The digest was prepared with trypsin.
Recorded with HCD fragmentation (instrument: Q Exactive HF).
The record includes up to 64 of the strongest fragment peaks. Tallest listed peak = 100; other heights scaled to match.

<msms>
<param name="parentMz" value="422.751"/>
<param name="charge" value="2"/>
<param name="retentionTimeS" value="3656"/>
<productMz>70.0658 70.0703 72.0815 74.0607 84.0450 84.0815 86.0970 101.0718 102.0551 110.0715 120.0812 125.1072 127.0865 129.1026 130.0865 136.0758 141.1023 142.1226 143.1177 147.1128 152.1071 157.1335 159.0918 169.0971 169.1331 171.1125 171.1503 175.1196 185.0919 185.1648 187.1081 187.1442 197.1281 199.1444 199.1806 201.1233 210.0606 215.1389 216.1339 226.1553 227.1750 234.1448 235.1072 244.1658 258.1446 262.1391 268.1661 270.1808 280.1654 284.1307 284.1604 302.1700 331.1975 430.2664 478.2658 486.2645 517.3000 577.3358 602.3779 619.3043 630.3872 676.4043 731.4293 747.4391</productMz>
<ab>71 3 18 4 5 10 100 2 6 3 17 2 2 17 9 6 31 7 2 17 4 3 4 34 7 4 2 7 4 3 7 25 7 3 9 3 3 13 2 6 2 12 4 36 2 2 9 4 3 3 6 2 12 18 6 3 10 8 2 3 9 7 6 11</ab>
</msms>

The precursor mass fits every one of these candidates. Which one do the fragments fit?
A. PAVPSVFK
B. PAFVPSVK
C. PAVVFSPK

Selected: C, PAVVFSPK. Match counts for b and y ions: 6 for A, 5 for B and 9 for C.

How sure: 0.99
Explained peaks:
70.0658 immonium P
244.1658 y2
169.0971 b2
141.1023 a2
72.0815 immonium V
147.1128 y1
129.1026 y1-H2O
120.0812 immonium F
331.1975 y3
747.4391 y7
84.0815 immonium K-NH3
268.1661 b3
130.0865 y1-NH3
577.3358 y5
676.4043 y6
226.1553 y2-H2O
478.2658 y4
270.1808 int AVV
171.1125 int AV
235.1072 int FS
185.0919 int SP
199.1444 int VV
280.1654 y5-H2O 2+
143.1177 int AV-CO
171.1503 int VV-CO